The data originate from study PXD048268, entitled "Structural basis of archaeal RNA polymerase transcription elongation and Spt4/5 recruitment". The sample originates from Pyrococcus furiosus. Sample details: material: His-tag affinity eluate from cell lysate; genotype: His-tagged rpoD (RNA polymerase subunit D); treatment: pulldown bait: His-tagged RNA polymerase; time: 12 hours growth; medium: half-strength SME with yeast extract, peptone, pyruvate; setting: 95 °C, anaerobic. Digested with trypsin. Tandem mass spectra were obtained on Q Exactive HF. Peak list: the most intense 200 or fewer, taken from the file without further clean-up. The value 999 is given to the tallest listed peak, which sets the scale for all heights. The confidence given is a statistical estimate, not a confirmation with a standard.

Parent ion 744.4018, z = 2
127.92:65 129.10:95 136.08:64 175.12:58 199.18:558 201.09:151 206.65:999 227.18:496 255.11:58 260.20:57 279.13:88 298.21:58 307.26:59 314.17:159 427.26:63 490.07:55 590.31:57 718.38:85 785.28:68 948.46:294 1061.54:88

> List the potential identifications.
LIAELTEGASGADLK (very high)

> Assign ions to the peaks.
* 199.18 = a2
* 227.18 = b2
* 948.46 = y10
* 314.17 = int IAE
* 201.09 = int AE
* 129.10 = y1-H2O
* 1061.54 = y11
* 718.38 = y8
* 427.26 = b4
* 298.21 = b3
* 590.31 = y6
* 260.20 = y2

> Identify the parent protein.
Proteasome-activating nucleotidase (pan, Q8U4H3), residues 333 to 347.

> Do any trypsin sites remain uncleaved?
None.

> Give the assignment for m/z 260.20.
You are looking at y2 at m/z 260.20, which corresponds to the last 2 residues (LK), charge 1+.

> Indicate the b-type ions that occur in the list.
b2, b3 and b4.